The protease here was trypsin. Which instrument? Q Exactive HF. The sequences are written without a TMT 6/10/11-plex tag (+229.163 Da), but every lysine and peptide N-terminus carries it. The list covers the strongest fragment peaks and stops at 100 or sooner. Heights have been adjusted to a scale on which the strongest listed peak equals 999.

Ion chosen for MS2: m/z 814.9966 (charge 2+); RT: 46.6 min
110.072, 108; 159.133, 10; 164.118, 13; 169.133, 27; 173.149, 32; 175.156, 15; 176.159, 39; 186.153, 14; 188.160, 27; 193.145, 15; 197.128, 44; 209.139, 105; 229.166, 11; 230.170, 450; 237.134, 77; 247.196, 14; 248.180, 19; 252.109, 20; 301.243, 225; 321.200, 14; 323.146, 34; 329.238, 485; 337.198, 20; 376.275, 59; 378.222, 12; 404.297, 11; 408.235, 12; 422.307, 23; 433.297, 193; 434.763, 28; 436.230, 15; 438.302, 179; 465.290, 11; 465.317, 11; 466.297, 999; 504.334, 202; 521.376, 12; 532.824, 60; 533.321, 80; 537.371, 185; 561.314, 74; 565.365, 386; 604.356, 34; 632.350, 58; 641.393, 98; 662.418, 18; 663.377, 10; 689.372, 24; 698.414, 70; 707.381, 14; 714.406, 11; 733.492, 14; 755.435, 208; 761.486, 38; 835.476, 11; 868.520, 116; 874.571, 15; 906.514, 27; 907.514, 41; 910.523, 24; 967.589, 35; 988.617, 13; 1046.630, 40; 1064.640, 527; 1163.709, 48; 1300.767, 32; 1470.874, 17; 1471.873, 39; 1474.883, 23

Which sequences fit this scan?
VHVPVIGGHAGK
Estimated probability: 0.99

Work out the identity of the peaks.
110.072 [Imm-H]; 169.133 [int VP-CO]; 197.128 [int VP]; 209.139 [int HV-CO]; 230.170 [intact tag]; 237.134 [int HV]; 252.109 [int GGH]; 301.243 [a1]; 323.146 [int GGHA]; 329.238 [b1]; 376.275 [y1]; 378.222 [y6²⁺]; 433.297 [y2]; 434.763 [y7²⁺]; 438.302 [a2]; 466.297 [b2]; 504.334 [y3]; 532.824 [y9²⁺]; 537.371 [a3]; 561.314 [int PVIGGH]; 565.365 [b3]; 641.393 [y4]; 662.418 [b4]; 698.414 [y5]; 733.492 [a5]; 755.435 [y6]; 761.486 [b5]; 868.520 [y7]; 874.571 [b6]; 967.589 [y8]; 988.617 [b8]; 1064.640 [y9]; 1163.709 [y10]; 1300.767 [y11]

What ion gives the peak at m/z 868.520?
m/z 868.520 is labelled y7, which refers to the last 7 residues (IGGHAGK), charge 1+.